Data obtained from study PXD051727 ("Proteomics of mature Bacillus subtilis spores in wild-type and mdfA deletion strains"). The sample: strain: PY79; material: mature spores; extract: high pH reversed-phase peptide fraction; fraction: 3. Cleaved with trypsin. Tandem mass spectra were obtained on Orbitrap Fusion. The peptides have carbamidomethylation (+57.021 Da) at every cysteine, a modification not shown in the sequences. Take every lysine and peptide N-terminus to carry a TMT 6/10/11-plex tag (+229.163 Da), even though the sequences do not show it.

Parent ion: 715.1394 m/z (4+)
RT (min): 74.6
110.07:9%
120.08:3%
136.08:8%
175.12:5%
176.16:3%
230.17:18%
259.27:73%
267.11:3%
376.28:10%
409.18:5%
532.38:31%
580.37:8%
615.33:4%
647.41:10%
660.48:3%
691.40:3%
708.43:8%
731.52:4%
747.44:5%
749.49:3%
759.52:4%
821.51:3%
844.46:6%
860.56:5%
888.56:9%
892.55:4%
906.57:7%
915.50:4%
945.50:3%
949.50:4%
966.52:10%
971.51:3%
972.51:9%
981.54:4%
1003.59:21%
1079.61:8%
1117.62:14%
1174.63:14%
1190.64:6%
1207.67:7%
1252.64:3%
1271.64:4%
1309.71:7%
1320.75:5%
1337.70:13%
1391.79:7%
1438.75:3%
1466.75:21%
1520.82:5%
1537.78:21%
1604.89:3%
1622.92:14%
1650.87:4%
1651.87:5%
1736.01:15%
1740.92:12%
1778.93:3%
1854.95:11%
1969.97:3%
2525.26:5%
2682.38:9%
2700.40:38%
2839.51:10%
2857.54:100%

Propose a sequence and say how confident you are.
KTAENDGYEAIQLGFDDKR
Confidence: high

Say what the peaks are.
y1 at 175.12; y2 at 532.38; y3 at 647.41; y6 at 966.52; y7 at 1079.61; y8 at 1207.67; y9 at 1320.75; y10 at 1391.79; y11 at 1520.82; y13 at 1740.92; y15 at 1969.97; b3 at 759.52; b4 at 888.56; b6 at 1117.62; b7 at 1174.63; b8 at 1337.70; b9 at 1466.75; b10 at 1537.78; b11 at 1650.87; b12 at 1778.93; y6-NH3 at 949.50; y8-NH3 at 1190.64; a2 at 660.48; a3 at 731.52; a4 at 860.56; a8 at 1309.71; a9 at 1438.75; precursor at 2857.54; imm. F at 120.08; imm. Y at 136.08; whole tag at 230.17; b11 isotope at 1651.87

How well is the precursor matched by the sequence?
The m/z should be 715.1379 in theory, so the error is +2.1 ppm.